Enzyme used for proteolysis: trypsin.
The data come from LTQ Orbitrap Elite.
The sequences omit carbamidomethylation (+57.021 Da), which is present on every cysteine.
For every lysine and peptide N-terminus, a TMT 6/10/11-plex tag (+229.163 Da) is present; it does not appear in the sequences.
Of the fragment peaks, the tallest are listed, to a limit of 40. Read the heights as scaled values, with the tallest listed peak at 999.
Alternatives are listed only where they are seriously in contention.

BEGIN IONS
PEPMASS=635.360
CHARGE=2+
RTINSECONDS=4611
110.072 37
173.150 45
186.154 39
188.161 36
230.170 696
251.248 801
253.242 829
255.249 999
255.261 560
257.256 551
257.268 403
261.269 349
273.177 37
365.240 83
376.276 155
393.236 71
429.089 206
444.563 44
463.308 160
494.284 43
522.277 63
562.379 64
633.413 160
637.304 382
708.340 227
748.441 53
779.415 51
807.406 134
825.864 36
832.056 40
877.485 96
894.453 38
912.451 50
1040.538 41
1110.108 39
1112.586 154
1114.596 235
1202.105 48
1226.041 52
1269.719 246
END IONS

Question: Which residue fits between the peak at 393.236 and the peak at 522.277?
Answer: gap=129.041; residue=glutamate (E); residue mass=129.043

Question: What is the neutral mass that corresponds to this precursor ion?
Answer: The value is 1268.705 Da, the product of (m/z − 1.00728) and 2.

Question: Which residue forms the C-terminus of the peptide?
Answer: Lysine [K].

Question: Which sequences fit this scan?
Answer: YEDAVSK (confidence 0.99)

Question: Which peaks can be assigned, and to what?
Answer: {"y1": 376.276, "y2": 463.308, "y3": 562.379, "y4": 633.413, "y5": 748.441, "y6": 877.485, "b1": 393.236, "b2": 522.277, "b3": 637.304, "b4": 708.340, "b5": 807.406, "a1": 365.240, "a2": 494.284, "a5": 779.415, "prec": 1269.719, "whole tag": 230.170}

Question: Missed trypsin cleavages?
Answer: Zero missed sites.

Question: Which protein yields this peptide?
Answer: DnaJ homolog subfamily C member 3 (A0A3Q2DER9), residues 244 to 250 (shared; other genes: 1).

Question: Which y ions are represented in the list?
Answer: y1, y2, y3, y4, y5 and y6.

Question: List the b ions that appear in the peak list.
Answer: b1, b2, b3, b4 and b5.